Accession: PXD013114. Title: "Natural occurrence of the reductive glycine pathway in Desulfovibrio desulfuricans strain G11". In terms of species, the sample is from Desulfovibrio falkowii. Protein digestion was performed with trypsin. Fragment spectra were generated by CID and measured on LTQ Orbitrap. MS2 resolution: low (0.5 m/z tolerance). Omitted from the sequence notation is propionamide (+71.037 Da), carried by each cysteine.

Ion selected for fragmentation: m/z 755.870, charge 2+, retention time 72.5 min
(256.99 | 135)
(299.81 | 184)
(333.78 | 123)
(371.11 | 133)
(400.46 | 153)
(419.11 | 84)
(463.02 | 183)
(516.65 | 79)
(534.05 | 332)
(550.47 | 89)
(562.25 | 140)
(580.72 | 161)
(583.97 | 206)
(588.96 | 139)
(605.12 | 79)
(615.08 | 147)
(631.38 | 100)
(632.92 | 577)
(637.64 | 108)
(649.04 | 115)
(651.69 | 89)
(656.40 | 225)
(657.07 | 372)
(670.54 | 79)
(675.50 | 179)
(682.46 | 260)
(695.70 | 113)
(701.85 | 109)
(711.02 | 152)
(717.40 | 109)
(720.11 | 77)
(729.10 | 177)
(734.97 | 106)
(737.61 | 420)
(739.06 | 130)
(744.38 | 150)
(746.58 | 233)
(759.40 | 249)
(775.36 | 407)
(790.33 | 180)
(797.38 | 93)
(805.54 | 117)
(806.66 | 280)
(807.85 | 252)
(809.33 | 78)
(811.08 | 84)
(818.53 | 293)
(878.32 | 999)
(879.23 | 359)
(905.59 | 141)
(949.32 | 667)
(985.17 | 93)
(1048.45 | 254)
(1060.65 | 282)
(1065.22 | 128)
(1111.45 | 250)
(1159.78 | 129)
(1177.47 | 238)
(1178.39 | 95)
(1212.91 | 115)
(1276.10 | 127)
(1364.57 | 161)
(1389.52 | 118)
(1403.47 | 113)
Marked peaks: 878.32 -> y(8), 949.32 -> y(9) +A, 1048.45 -> y(10) +V, 1177.47 -> y(11) +E, 682.46 -> y(12) 2+ +W, 463.02 -> b(3) +FWE, 562.25 -> b(4) +V, 1111.45 -> b(9), 1364.57 -> b(12) +PGV, 605.12 -> a(5), 879.23 -> y(8) iso1, 1178.39 -> y(11) iso1
Peptide call: FWEVAPEDHPGVK (prob. 99%)
Intensity explained: 29%
Backbone bonds with an ion: 7 of 12
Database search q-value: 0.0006
Protein's organism: Desulfovibrio falkowii
Precursor neutral mass: 1509.725 Da